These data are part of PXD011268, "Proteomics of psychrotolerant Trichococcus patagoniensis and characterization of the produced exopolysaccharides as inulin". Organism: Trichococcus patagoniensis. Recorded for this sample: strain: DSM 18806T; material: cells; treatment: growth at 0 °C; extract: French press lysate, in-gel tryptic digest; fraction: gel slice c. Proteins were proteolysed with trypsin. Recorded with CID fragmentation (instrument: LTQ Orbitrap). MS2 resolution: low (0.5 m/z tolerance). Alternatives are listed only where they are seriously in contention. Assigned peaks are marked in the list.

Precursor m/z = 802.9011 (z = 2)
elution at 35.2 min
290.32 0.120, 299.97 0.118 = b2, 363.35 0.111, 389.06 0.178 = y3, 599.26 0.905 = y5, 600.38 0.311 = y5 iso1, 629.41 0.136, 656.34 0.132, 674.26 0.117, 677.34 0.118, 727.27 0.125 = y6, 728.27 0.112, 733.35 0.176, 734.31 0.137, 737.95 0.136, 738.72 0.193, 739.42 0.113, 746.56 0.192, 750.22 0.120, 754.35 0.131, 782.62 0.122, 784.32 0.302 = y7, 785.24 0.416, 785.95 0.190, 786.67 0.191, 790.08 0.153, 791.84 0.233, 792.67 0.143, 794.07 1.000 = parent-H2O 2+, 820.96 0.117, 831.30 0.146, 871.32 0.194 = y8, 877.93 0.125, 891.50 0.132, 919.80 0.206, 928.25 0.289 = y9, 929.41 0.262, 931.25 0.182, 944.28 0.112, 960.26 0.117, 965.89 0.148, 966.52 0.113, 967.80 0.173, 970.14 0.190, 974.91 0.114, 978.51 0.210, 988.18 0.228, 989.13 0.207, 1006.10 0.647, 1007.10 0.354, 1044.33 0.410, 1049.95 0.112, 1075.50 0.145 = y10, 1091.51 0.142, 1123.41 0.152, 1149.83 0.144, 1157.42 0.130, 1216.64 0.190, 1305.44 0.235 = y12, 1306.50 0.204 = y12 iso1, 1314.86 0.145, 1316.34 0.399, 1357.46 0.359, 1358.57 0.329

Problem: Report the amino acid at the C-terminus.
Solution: The residue is arginine (R).

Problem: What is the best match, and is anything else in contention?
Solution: IWDDFGSGQPIVDR, high

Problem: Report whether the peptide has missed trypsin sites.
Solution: No.

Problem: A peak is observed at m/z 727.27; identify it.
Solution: m/z 727.27 corresponds to y6, i.e. the last 6 residues (QPIVDR), charge 1+.

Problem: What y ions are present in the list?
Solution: y3, y5, y6, y7, y8, y9, y10 and y12.